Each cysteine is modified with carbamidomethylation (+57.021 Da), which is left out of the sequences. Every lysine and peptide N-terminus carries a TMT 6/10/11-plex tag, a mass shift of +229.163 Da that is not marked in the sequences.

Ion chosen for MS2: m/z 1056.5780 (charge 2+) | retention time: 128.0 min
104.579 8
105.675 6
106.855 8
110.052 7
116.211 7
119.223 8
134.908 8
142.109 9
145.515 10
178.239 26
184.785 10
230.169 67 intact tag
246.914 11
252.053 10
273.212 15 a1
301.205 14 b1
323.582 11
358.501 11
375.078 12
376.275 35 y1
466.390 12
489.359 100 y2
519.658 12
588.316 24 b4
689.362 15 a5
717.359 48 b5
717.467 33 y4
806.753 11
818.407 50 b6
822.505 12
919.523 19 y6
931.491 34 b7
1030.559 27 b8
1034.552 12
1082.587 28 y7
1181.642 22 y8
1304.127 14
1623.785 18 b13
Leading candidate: AGTEETIVYSDIDLK
Assignment confidence: 99%
Modified residues: only the fixed ones; Calculated monoisotopic mass: 2111.1404 Da; Mass error: +0.5 ppm; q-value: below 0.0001; Source protein: Omega-amidase NIT2 (NIT2, A0ABI7X8I0); Position in protein: 233-247; Species: Felis catus

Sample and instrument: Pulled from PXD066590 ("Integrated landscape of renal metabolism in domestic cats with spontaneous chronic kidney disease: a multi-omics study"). Species sampled: Felis catus. The study profiles metabolic reprogramming in the kidneys of domestic cats with spontaneous chronic kidney disease, comparing healthy controls, early-stage (IRIS 1/2) and late-stage (IRIS 3/4) CKD. Renal cortex and medulla proteomes were measured with TMT 6-plex multiplexing, with pooled reference channels in every set, alongside serum metabolomics and tissue RNA-seq. Sample conditions: material: kidney cortex. For digestion, trypsin was used. The peptides were measured on Orbitrap Fusion Lumos.